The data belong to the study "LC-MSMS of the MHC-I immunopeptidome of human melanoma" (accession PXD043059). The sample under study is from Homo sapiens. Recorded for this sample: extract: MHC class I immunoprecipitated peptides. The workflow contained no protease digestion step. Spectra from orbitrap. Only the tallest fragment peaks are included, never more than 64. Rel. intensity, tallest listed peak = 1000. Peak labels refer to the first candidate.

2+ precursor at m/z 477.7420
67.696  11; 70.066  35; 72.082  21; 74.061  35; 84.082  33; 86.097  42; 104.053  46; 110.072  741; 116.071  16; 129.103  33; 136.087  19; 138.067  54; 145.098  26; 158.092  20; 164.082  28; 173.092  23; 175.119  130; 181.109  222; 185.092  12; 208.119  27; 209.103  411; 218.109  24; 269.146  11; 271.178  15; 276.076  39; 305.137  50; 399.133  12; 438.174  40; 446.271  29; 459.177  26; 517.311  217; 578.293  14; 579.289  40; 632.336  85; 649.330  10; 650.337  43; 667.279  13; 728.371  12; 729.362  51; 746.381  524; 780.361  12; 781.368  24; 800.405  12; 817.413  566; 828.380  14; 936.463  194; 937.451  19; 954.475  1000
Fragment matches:
175.119 y1
446.271 y4
517.311 y5
632.336 y6
746.381 y7
817.413 y8
209.103 b2
438.174 b4
667.279 b7
780.361 b8
158.092 y1-NH3
271.178 y2-NH3
728.371 y7-H2O
729.362 y7-NH3
800.405 y8-NH3
305.137 b3-H2O
181.109 a2
954.475 precursor
86.097 imm L/I
110.072 imm H
Call: HANDASALR, probability 0.99
Modified residues: none
Molecular formula: C38H63N15O14
Precursor error: +1.6 ppm
Intensity explained: 82%
Bonds covered: 7 of 8
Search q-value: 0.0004
Measured neutral mass: 953.469 Da
Order not shown by the fragments: S6-A7